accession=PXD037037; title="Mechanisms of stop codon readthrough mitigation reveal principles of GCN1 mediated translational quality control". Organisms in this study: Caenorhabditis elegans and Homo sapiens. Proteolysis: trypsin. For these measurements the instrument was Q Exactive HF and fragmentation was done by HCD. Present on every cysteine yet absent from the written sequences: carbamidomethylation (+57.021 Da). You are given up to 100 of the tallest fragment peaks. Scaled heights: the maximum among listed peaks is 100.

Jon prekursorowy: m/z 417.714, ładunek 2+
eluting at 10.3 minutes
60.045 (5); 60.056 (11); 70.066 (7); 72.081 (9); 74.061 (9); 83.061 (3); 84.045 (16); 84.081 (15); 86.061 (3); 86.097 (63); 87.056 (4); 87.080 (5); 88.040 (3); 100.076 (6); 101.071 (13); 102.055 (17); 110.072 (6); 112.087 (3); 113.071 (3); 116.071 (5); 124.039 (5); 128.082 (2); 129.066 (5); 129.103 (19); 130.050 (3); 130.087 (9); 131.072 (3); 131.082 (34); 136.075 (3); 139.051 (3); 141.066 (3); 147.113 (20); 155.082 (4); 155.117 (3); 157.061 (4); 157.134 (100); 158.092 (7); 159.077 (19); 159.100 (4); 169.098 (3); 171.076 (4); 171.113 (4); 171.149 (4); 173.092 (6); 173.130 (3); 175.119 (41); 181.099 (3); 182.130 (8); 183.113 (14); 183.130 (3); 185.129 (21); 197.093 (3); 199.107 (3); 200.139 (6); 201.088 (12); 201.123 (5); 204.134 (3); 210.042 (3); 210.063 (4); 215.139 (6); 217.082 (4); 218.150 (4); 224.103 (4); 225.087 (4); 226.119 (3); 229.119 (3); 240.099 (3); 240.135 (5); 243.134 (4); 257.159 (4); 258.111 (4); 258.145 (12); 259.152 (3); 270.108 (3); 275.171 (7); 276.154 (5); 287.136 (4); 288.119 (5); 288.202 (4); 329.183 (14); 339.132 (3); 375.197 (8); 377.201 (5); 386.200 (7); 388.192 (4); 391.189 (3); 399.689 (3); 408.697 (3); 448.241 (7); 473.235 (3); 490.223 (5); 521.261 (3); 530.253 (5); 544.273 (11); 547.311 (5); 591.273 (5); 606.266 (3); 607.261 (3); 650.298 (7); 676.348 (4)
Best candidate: SAEVATEK
Reliability: 99%
Lower-ranked matches: none
Molecular formula: C34H59N9O15 | Bonds covered: 6 of 7 | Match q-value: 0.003 | Organism: Caenorhabditis elegans | Neutral mass: 833.413 Da | Specificity: one end was not made by the enzyme | Stretches of unproven order: S1-A2
Identified fragments: a2 = 131.082, y1 = 147.113, b2 = 159.077, y1-H2O = 129.103, imm(E) = 102.055, imm(E-H2O) = 84.045, imm(K-NH3) = 84.081, y2-H2O = 258.145, y1-NH3 = 130.087, imm(T) = 74.061, imm(V) = 72.081, y4 = 448.241, b3 = 288.119, y5 = 547.311, y2 = 276.154, y3 = 377.201, a1 = 60.045, y6 = 676.348, b2-H2O = 141.066, b3-H2O = 270.108